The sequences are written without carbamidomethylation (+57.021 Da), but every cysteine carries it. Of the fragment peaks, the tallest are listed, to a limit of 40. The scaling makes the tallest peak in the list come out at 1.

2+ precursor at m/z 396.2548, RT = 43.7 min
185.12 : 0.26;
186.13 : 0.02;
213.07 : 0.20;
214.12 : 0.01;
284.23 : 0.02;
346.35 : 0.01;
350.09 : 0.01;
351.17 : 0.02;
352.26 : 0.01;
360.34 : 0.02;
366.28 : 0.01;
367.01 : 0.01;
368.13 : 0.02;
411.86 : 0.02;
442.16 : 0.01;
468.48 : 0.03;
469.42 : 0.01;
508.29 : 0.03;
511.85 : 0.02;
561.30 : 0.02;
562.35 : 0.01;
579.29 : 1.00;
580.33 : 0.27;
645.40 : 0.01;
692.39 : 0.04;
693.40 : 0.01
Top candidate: VIATFIK
Chance of being right: 98%
Competing matches: none in contention
Modified residues: none | Elemental formula: C39H66N8O9 | Theoretical neutral mass: 790.4953 Da | Precursor error: -0.3 ppm | Share of listed intensity explained: 87% | Cleavages seen: 4 of 6 | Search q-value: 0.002 | Organism: Trypanosoma cruzi
Fragment annotation:
185.12 : 0.26 = a2;
186.13 : 0.02 = unassigned;
213.07 : 0.20 = b2;
214.12 : 0.01 = unassigned;
284.23 : 0.02 = unassigned;
346.35 : 0.01 = unassigned;
350.09 : 0.01 = unassigned;
351.17 : 0.02 = unassigned;
352.26 : 0.01 = unassigned;
360.34 : 0.02 = unassigned;
366.28 : 0.01 = unassigned;
367.01 : 0.01 = unassigned;
368.13 : 0.02 = unassigned;
411.86 : 0.02 = unassigned;
442.16 : 0.01 = unassigned;
468.48 : 0.03 = unassigned;
469.42 : 0.01 = unassigned;
508.29 : 0.03 = y4;
511.85 : 0.02 = unassigned;
561.30 : 0.02 = y5-H2O;
562.35 : 0.01 = unassigned;
579.29 : 1.00 = y5;
580.33 : 0.27 = y5 13C;
645.40 : 0.01 = b6;
692.39 : 0.04 = y6;
693.40 : 0.01 = y6 13C

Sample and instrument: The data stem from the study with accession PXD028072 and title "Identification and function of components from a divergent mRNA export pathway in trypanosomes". Sample from Trypanosoma cruzi Dm28c. Recorded for this sample: strain: Dm28c; treatment: pull-down bait TcSub2. Cleavage enzyme: trypsin. What were the spectra measured on? LTQ Orbitrap XL ETD. Fragment tolerance: 0.5 m/z.